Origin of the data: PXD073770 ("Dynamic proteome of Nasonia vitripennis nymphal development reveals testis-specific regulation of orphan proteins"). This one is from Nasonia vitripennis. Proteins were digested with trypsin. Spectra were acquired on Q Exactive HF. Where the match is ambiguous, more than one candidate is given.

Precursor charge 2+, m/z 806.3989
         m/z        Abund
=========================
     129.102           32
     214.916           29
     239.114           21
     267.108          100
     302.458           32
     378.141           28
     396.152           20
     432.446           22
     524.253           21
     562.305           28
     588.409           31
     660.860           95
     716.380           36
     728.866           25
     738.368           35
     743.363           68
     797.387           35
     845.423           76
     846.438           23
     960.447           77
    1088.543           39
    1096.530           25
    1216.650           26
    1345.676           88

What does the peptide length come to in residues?
It contains 13 residues.

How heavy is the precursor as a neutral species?
1610.783 Da. Working: subtract the proton mass 1.00728 from the m/z, then multiply by 2.

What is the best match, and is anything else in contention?
HEEKKDEHGFISR [0.99]

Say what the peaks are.
239.114 -> a2; 267.108 -> b2; 378.141 -> b3-18; 396.152 -> b3; 524.253 -> b4; 562.305 -> y5-17; 716.380 -> y6; 728.866 -> y12-18(2+); 797.387 -> prec-18(2+); 845.423 -> y7; 960.447 -> y8; 1088.543 -> y9; 1216.650 -> y10; 1345.676 -> y11

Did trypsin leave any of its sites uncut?
Yes, 2; the enzyme did not cut after K4 and K5.

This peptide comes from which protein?
SHSP domain-containing protein (100114572, A0A7M7QS06), residues 100 to 112.

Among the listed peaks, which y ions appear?
y6, y7, y8, y9, y10 and y11.

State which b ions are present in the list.
b2, b3 and b4.